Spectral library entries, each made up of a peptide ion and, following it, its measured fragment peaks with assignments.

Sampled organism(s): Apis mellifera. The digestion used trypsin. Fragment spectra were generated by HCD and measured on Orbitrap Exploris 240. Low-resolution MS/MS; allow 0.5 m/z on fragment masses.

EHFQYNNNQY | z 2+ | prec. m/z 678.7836
    120.22, 66 immonium F
    129.23, 43
    130.22, 14
    136.18, 100 immonium Y
    147.20, 42
    157.19, 24
    165.18, 13
    166.19, 15
    175.16, 18
    182.21, 19 y1
    185.24, 22
    193.22, 16
    213.20, 19
    214.15, 21
    216.20, 23
    221.21, 17
    228.24, 15
    229.21, 14
    230.23, 26
    246.32, 88
    247.32, 23
    249.17, 56 b2-H2O
    250.16, 13
    259.20, 16
    267.17, 54 b2
    268.26, 13
    276.20, 19
    277.19, 85
    278.20, 31
    279.20, 49
    286.23, 17
    292.27, 21 y2-H2O
    293.22, 20
    304.24, 68
    305.22, 14
    342.27, 13
    349.23, 19
    357.28, 35
    358.24, 15
    359.24, 13
    367.26, 18
    375.29, 26
    376.25, 25
    385.23, 17
    396.23, 21 b3-H2O
    405.28, 35
    414.27, 44 b3
    420.32, 15
    431.32, 16
    433.28, 88
    434.23, 27
    441.31, 14
    448.32, 21
    487.31, 16
    504.31, 15
    522.38, 39
    523.37, 14
    524.24, 25 b4-H2O
    532.26, 15
    542.25, 29 b4
    650.41, 19
    660.42, 13
    705.40, 18 b5
    963.58, 58
Confidence: 99%

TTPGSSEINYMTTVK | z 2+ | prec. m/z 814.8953
    129.21, 15 y1-H2O
    130.15, 42 y1-NH3
    136.11, 100 immonium Y
    147.23, 25 y1
    155.18, 40
    157.11, 18
    159.14, 11
    169.20, 10
    171.16, 16
    173.21, 18
    175.11, 39 a2
    181.16, 10
    185.15, 19 b2-H2O
    186.18, 12
    199.17, 11
    201.18, 24
    203.18, 15 b2
    211.28, 10
    213.15, 10
    215.19, 13
    219.09, 12
    226.17, 12
    228.21, 11 y2-H2O
    229.20, 18 y2-NH3
    237.26, 12
    242.20, 33
    243.21, 28
    244.20, 15
    245.18, 10
    246.14, 15 y2
    249.21, 24
    277.22, 14
    281.16, 10
    283.24, 15
    286.25, 10
    301.19, 13
    311.19, 17
    316.19, 12
    329.24, 15 a4 or y3-H2O
    339.19, 12 b4-H2O
    342.31, 12
    345.21, 11
    347.27, 13 y3
    358.18, 92
    401.34, 10
    429.18, 12
    430.28, 11
    440.22, 13
    443.27, 13
    457.22, 11
    458.23, 19
    471.35, 21
    475.27, 17
    476.28, 13
    495.24, 15
    510.26, 11
    571.36, 11
    579.25, 14 y5
    601.37, 18
    797.45, 10
    856.57, 26 y7
    969.61, 14 y8
    1329.80, 14 y12
    1330.66, 12 y12 M+1
Confidence: 99%

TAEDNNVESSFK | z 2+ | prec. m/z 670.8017
    120.20, 39 immonium F
    129.22, 31 y1-H2O
    130.20, 22
    133.16, 14
    136.18, 97
    145.23, 100 a2
    147.18, 32 y1
    155.13, 12 b2-H2O
    157.16, 14
    173.16, 72 b2
    175.18, 21
    181.18, 14
    185.24, 25
    186.19, 18
    193.19, 15
    199.17, 12
    201.21, 19
    214.21, 39
    215.20, 14
    216.13, 12
    217.16, 18
    227.14, 14
    230.17, 12
    234.25, 15
    235.20, 13
    244.23, 14
    245.11, 14
    259.18, 12
    284.13, 12 b3-H2O
    292.21, 13
    294.26, 21 y2
    296.18, 12
    313.22, 12
    341.20, 15
    342.22, 23
    343.24, 12
    344.25, 14
    345.29, 12
    349.16, 13
    359.22, 26
    360.22, 12
    367.20, 12
    381.27, 20 y3
    416.22, 18
    417.16, 17
    468.32, 41 y4
    579.35, 26 y5-H2O
    580.28, 15
    597.40, 43 y5
    598.44, 12 y5 M+1
    606.33, 12
    650.42, 26
    651.43, 12
    696.42, 18 y6
    778.45, 14
    779.54, 18
    866.51, 23
    891.51, 13
    945.51, 20
    946.49, 16
    963.53, 34
    964.55, 26
    1039.58, 19 y9
    1168.57, 18 y10
Confidence: 99%